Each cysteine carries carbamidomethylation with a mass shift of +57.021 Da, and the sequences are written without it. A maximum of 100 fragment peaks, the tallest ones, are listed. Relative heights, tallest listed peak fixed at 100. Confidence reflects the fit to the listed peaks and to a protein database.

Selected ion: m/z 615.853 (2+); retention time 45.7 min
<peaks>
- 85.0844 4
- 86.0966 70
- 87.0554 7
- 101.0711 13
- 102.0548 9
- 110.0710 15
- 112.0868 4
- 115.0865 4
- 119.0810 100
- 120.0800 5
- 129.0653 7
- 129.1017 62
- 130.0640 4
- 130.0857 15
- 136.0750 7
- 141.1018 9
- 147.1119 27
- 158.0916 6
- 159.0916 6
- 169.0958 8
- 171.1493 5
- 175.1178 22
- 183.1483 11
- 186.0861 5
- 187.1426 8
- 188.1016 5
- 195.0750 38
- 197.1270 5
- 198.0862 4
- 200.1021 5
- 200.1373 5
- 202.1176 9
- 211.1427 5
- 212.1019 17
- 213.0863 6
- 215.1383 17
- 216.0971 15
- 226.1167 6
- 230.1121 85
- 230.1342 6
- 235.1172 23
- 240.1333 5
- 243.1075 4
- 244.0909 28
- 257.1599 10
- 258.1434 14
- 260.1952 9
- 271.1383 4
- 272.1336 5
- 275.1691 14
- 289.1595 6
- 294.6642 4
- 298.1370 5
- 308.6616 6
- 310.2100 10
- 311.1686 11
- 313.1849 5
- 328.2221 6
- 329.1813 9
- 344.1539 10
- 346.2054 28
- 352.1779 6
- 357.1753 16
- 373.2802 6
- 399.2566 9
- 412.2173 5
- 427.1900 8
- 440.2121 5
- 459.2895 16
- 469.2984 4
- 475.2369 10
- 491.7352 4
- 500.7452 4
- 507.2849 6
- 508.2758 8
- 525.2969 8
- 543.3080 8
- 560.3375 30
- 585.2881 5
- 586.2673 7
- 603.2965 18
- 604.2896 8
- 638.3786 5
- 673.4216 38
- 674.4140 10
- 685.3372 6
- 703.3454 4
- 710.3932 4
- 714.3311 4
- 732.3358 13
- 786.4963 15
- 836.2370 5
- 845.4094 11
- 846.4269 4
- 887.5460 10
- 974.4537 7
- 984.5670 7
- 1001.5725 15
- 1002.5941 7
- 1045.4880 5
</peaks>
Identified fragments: 147.1119 = y1 +K; 275.1691 = y2 +Q; 346.2054 = y3 +A; 459.2895 = y4 +L; 560.3375 = y5 +T; 673.4216 = y6 +L; 786.4963 = y7 +I; 887.5460 = y8 +T; 230.1121 = b2 +TQ; 344.1539 = b3 +N; 129.1017 = y1-H2O; 130.0857 = y1-NH3; 257.1599 = y2-H2O; 258.1434 = y2-NH3; 329.1813 = y3-NH3; 543.3080 = y5-NH3; 984.5670 = y9-NH3; 212.1019 = b2-H2O; 213.0863 = b2-NH3; 427.1900 = b4-H2O; 202.1176 = a2; 310.2100 = int. TIL-H2O; 313.1849 = int. LAQ; 328.2221 = int. TIL; 399.2566 = int. LTLA; 86.0966 = imm(L/I); 87.0554 = imm(N); 101.0711 = imm(Q)
Plausible peptides:
1. TQNTILTLAQK: 99%
Monoisotopic mass: 1229.6980 Da
Explained intensity: 45%
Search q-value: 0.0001
Protein's organism: Nitrospira moscoviensis
Neutral mass: 1229.691 Da

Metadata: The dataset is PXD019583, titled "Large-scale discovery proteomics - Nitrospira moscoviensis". The origin of the sample is Nitrospira moscoviensis. Recorded for this sample: run type: fraction series; strain: M-1; genome: NZ_CP011801.1; material: cells; medium: NOB mineral salts medium with nitrite; setting: membrane bioreactor, steady state; extract: soluble protein fraction, high pH reversed-phase fractionated; fraction: high pH fraction 4. Digested with trypsin. Instrument of acquisition: Q Exactive.